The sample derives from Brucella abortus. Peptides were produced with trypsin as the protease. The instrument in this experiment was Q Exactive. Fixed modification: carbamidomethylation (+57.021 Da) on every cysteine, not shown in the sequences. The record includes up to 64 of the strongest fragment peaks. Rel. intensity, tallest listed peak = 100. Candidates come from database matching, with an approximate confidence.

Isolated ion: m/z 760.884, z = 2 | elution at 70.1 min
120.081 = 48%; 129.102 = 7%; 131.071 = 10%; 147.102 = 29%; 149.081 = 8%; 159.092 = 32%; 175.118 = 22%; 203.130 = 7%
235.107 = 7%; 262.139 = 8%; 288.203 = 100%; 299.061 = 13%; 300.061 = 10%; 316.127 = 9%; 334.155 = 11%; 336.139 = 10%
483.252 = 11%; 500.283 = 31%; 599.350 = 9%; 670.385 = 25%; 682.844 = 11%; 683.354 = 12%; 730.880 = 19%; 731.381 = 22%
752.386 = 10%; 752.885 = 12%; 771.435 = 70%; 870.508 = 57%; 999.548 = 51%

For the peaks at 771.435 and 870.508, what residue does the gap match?
The distance between the peaks is 99.073, which fits the residue mass of valine (V), 99.068.

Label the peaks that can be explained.
| m/z | ion |
|---|---|
| 120.081 | immonium F |
| 159.092 | immonium W |
| 175.118 | y1 |
| 288.203 | y2 |
| 316.127 | int WE |
| 334.155 | int FW |
| 336.139 | b3 |
| 483.252 | y4-NH3 |
| 500.283 | y4 |
| 599.350 | y5 |
| 670.385 | y6 |
| 771.435 | y7 |
| 870.508 | y8 |
| 999.548 | y9 |

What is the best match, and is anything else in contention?
  GMFWEVTAVPDIR [confident]

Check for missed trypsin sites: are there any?
There are none.

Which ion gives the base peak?
The peak at m/z 288.203 is assigned to y2, which represents the last 2 residues (IR), charge 1+.